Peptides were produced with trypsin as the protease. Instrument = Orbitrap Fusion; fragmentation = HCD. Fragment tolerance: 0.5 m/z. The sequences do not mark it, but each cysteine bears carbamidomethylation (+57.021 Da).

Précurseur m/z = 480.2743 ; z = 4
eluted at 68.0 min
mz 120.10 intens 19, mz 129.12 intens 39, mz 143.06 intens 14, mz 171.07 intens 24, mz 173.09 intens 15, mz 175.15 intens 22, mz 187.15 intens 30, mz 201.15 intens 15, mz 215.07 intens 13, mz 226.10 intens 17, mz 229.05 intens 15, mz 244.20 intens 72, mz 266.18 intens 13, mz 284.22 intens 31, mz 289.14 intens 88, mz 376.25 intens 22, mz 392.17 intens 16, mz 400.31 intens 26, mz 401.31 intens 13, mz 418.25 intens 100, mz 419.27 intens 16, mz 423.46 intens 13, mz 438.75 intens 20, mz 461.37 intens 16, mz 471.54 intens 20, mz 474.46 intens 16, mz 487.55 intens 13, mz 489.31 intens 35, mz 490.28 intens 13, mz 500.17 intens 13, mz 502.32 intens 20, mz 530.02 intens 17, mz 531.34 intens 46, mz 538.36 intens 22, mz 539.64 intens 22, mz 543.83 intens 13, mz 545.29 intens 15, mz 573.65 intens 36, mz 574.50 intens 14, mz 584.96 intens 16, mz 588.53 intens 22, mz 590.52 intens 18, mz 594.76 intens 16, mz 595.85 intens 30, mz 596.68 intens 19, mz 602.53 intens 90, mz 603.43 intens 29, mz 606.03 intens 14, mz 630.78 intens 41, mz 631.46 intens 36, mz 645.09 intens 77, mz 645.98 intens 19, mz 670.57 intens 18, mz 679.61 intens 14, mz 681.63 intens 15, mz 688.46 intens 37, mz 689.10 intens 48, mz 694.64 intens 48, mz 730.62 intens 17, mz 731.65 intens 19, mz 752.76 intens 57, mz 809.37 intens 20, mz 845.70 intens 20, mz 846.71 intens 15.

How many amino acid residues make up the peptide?
It contains 17 residues.

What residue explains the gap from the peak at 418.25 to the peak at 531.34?
Observed 113.09, residue mass 113.08, matched to leucine or isoleucine (L/I).

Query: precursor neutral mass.
The neutral mass is 1917.068 Da, from (m/z − 1.00728) × 4.

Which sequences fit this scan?
  LSTLKDFDRIVVLEGGR | 0.99

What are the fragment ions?
F immonium at 120.10, a2 at 173.09, y1 at 175.15, b2 at 201.15, b3-H2O at 284.22, y3 at 289.14, y4 at 418.25, y4 isotope at 419.27, y9++ at 500.17, b9-H2O++ at 530.02, y5 at 531.34, y15+++ at 573.65, y16+++ at 602.53, y11++ at 630.78, b11++ at 645.09, y12++ at 688.46, b12++ at 694.64, y13++ at 752.76, y14++ at 809.37

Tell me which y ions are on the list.
y1, y3, y4, y5, y9, y11, y12, y13, y14, y15 and y16.